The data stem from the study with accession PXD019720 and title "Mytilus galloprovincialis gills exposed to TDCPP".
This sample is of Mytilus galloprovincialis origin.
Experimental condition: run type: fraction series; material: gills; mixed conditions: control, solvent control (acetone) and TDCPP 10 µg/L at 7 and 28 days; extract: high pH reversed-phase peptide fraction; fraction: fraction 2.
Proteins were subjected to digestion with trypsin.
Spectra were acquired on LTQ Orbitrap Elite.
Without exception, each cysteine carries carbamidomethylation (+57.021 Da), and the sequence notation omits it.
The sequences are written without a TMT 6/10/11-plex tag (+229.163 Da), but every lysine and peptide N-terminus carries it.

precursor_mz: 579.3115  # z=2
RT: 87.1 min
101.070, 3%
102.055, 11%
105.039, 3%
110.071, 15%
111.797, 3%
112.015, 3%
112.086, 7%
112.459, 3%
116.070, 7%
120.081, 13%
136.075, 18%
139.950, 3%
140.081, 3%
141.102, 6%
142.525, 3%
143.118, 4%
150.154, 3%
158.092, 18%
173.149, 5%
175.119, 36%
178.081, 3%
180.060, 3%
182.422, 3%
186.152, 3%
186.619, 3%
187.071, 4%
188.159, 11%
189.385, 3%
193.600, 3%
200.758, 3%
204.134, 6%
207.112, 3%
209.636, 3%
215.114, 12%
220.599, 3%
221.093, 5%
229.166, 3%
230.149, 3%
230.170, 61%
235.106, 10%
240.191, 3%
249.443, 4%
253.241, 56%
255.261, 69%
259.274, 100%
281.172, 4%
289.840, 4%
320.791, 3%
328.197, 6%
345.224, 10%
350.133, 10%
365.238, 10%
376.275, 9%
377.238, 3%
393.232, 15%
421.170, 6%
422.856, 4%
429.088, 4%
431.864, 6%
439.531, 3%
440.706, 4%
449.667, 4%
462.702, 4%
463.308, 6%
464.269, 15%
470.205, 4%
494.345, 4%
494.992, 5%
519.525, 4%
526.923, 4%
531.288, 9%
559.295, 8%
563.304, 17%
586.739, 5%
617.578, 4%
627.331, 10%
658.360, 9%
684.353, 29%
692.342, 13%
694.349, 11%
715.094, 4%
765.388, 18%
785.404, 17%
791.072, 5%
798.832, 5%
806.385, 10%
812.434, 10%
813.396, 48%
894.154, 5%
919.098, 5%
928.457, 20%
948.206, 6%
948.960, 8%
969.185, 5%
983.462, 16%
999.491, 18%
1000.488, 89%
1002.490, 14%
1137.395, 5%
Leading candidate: YAYGELGR (98%)
Chemical formula: C50[13C]4H81N12[15N]O15; Theoretical neutral mass: 1156.6080 Da; Mass error: +0.4 ppm; Intensity explained: 34%; Cleavages seen: 6 of 7; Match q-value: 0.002; Protein match: peptidylprolyl isomerase (MGAL_10B054611, A0A8B6D5D3); Location: 635-642; Precursor neutral mass: 1156.608 Da; Residues the ladder does not order: L6-G7
Fragment ions: 102.06 (imm E); 112.09 (imm R-NH3); 136.08 (imm Y); 158.09 (y1-NH3); 175.12 (y1); 215.11 (y2-NH3); 230.17 (intact tag); 328.20 (y3-NH3); 345.22 (y3); 350.13 (YGE internal); 365.24 (a1); 393.23 (b1); 421.17 (AYGE internal); 464.27 (b2); 531.29 (y5); 627.33 (b3); 684.35 (b4); 694.35 (y6); 765.39 (y7); 785.40 (a5); 813.40 (b5)